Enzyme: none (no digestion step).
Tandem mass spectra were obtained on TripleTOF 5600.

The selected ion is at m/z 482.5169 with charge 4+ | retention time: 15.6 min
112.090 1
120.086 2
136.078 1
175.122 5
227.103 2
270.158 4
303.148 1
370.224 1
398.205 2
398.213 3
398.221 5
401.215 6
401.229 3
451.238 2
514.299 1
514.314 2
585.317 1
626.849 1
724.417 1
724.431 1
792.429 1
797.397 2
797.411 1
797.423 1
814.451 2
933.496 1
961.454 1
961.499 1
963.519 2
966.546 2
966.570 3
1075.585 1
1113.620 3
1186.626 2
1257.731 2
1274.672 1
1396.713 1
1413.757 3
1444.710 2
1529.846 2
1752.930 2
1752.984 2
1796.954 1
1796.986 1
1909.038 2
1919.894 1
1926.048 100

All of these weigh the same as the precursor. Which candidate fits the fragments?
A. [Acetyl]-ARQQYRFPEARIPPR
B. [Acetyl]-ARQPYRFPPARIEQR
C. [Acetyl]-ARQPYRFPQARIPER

Answer: C
The b and y ions that match come to 5 for A, 9 for B and 13 for C.

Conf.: 0.99
Peak assignments:
y1 175.12
y3 401.22
y4 514.30
y8 966.55
y9 1113.62
y12 1529.85
b2 270.16
b3 398.21
b6 814.45
b7 961.50
b9 1186.63
b11 1413.76
b14 1752.93
y6-17 724.42
y10-17(2+) 626.85
y14-17 1796.95
b6-17 797.41
b11-17 1396.71
a3 370.22
a7 933.50
internal RFP 401.23
R-17 immonium 112.09
Y immonium 136.08